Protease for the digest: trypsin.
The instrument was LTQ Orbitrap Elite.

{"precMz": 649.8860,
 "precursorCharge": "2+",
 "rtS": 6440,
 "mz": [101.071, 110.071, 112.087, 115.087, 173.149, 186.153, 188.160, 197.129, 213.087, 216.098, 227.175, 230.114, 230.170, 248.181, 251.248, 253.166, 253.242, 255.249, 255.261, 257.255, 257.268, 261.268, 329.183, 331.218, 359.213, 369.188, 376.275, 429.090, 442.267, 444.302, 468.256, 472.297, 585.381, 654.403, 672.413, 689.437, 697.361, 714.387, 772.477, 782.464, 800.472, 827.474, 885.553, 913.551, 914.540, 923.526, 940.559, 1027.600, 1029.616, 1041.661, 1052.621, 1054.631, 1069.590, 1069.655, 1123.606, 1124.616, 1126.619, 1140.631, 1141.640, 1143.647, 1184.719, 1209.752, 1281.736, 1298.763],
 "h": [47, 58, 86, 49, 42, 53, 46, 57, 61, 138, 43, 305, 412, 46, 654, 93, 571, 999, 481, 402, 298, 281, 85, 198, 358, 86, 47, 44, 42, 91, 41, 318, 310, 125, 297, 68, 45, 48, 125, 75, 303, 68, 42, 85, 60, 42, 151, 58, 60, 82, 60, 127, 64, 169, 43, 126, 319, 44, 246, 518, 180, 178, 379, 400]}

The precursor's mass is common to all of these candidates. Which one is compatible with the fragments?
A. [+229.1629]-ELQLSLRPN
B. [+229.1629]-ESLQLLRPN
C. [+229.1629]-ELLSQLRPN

C.

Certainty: 99%
Peak assignments:
ion	m/z
imm Q	101.07
imm R-NH3	112.09
y2-NH3	213.09
y2	230.11
cleaved tag	230.17
int(LSQ)	329.18
a1	331.22
b1	359.21
y3-NH3	369.19
int(LLSQ)	442.27
a2	444.30
b2	472.30
b3	585.38
b4-H2O	654.40
b4	672.41
y6-NH3	697.36
y6	714.39
a5	772.48
b5-H2O	782.46
b5	800.47
y7	827.47
b6	913.55
y8-NH3	923.53
y8	940.56
a7	1041.66
b7-NH3	1052.62
b7	1069.66
p	1298.76